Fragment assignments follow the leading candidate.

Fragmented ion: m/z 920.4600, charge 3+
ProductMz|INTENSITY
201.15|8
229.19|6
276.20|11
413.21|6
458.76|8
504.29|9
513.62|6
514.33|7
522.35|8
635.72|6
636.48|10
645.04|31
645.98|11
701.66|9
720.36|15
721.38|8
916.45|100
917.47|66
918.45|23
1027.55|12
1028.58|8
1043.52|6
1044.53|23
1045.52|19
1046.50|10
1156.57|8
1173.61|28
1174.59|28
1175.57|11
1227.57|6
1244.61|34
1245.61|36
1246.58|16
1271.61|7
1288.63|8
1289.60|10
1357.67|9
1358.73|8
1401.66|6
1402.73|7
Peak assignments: y8 at 916.45, y8+i at 917.47, y11 at 1244.61, b11^2 at 645.04, y10 at 1173.61, y9 at 1044.53, y9+i at 1045.52, y6 at 720.36, y9-NH3 at 1027.55, y2 at 276.20, b11 at 1289.60, b11-H2O^2 at 636.48, b12^2 at 701.66, y4 at 504.29, y12 at 1357.67, y12+i at 1358.73, b10-H2O or y10-NH3 at 1156.57, y8^2 at 458.76, y6+i at 721.38, y9-NH3+i at 1028.58, b12 at 1402.73, b11-H2O at 1271.61, y11-NH3 at 1227.57, b9-H2O at 1043.52, a2 at 229.19
Assignment: QKEVN(+0.98)ENFAIDLIAEQPVSEVETR, speculative; QKEVNEN(+0.98)FAIDLIAEQPVSEVETR, speculative; Q(+0.98)KEVNENFAIDLIAEQPVSEVETR, speculative; QKEVNENFAIDLIAEQ(+0.98)PVSEVETR, speculative
From protein: NADH dehydrogenase [ubiquinone] iron-sulfur protein 6, mitochondrial (NDUFS6, O75380); Species: Homo sapiens; Measured neutral mass: 2758.358 Da

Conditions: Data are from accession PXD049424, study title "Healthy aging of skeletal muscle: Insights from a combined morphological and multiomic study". This sample is of Homo sapiens origin. Sample details: material: skeletal muscle biopsy; clinical group: healthy (no neuromuscular disorder); extract: whole tissue protein lysate, tryptic digest. Protein digestion was performed with trypsin. Spectra were recorded on Orbitrap Fusion Lumos using HCD fragmentation. Fragment m/z values are accurate only to about 0.5.